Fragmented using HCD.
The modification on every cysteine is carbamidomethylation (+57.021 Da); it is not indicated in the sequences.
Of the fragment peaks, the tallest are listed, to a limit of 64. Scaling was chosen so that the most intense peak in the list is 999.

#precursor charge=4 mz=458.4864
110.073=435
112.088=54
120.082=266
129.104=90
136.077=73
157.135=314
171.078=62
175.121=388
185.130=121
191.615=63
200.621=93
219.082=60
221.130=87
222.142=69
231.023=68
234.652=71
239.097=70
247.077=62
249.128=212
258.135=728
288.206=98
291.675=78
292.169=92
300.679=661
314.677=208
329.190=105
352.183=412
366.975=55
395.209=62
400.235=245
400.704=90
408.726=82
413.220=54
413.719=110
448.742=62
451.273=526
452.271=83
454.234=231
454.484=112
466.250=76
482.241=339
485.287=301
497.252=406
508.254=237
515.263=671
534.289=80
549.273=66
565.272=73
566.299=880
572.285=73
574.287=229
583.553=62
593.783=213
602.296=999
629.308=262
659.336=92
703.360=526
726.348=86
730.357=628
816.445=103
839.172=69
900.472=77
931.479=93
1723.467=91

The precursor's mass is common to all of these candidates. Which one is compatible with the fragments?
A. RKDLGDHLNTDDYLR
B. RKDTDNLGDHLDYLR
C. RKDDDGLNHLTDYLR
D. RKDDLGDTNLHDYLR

Choice D (RKDDLGDTNLHDYLR).

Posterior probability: 0.99
Assigned peaks: y1 = 175.121, y2 = 288.206, y3 = 451.273, y4 = 566.299, y5 = 703.360, y5(2+) = 352.183, y6 = 816.445, y6(2+) = 408.726, y10(2+) = 602.296, b3 = 400.235, b3(2+) = 200.621, b4 = 515.263, b4(2+) = 258.135, b5(2+) = 314.677, b7(2+) = 400.704, b9(2+) = 508.254, y4-17 = 549.273, y9-17(2+) = 565.272, y10-17(2+) = 593.783, b3-18(2+) = 191.615, b4-18 = 497.252, b4-18(2+) = 249.128, precursor-17(4+) = 454.234, imm(H) = 110.073, imm(R-17) = 112.088, imm(Y) = 136.077, precursor-17(4+) isotope = 454.484